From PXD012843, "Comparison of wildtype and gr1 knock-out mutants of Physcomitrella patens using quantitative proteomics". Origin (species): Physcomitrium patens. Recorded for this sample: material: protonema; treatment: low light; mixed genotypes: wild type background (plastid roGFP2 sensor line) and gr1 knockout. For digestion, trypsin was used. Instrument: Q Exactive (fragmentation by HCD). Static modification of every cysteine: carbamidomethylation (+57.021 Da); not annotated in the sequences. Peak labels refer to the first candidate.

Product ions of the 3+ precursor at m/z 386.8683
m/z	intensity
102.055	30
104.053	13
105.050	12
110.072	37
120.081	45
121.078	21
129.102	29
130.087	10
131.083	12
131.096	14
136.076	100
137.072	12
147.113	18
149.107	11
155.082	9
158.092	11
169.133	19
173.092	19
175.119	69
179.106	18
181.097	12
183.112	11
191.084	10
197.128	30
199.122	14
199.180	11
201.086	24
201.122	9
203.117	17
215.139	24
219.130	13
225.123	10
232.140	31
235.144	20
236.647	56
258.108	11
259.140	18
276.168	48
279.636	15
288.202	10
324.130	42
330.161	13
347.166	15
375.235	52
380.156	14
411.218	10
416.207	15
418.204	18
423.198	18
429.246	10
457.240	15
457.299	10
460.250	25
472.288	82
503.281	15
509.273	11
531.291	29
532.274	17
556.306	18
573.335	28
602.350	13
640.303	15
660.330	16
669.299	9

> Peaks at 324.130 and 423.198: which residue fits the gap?
The spacing of 99.068 matches valine (V), whose residue mass is 99.068.

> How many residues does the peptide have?
Number of residues: 10.

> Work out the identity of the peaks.
102.055 Imm-E | 110.072 Imm-H | 136.076 Imm-Y | 158.092 y1-NH3 | 169.133 internal PV-CO | 175.119 y1 | 183.112 internal VT-H2O | 197.128 internal PV | 201.122 internal VT | 236.647 y4++ | 259.140 y2-NH3 | 276.168 y2 | 324.130 b3 | 375.235 y3 | 423.198 b4 | 472.288 y4 | 556.306 y5-NH3 | 573.335 y5 | 669.299 b6-H2O

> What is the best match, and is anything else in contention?
GEHVYTPVTR, probability 99%

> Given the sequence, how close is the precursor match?
The error is +0.1 ppm, given a calculated m/z of 386.8683.

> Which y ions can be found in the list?
y1, y2, y3, y4 and y5.